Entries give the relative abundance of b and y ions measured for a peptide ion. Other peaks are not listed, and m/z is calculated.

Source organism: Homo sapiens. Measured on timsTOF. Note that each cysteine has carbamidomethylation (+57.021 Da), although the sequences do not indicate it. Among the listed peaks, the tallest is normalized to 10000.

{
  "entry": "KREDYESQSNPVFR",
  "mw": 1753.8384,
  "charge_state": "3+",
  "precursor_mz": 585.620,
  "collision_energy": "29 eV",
  "mass_to_charge": [259.658,322.187,411.193,414.246,421.256,424.225,454.709,518.309,518.738,529.273,562.254,619.276,632.352,692.336,719.383,821.379,847.442,908.411,934.474,1036.469,1237.544],
  "intensity": [2527,2197,2637,1511,2417,2500,2747,10000,3049,1896,302,1648,1896,3049,4175,2307,1813,961,906,2666,851],
  "ion": ["y4++","y2+","b6++","b3+","y3+","y7++","b7++","y4+","b8++","b4+","b9++","b10++","y5+","b5+","y6+","b6+","y7+","b7+","y8+","b8+","b10+"]
}

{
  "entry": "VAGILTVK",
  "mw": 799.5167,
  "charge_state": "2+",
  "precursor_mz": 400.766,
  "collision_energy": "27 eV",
  "mass_to_charge": [246.181,341.218,347.229,460.313,555.350,573.397,630.419,701.456],
  "intensity": [4714,3701,3613,6211,3877,3215,7666,10000],
  "ion": ["y2+","b4+","y3+","y4+","b6+","y5+","y6+","y7+"]
}

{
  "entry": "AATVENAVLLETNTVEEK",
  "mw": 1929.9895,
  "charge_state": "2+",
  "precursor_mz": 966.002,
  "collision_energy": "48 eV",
  "mass_to_charge": [244.129,405.198,472.240,586.283,657.320,719.357,756.389,820.405,869.473,949.447,982.557,1062.531,1175.615,1274.684,1345.721,1459.764],
  "intensity": [4380,10000,6001,4189,5142,6191,6191,2190,6094,8667,2666,6001,3237,2856,2000,3904],
  "ion": ["b3+","y3+","b5+","b6+","b7+","y6+","b8+","y7+","b9+","y8+","b10+","y9+","y10+","y11+","y12+","y13+"]
}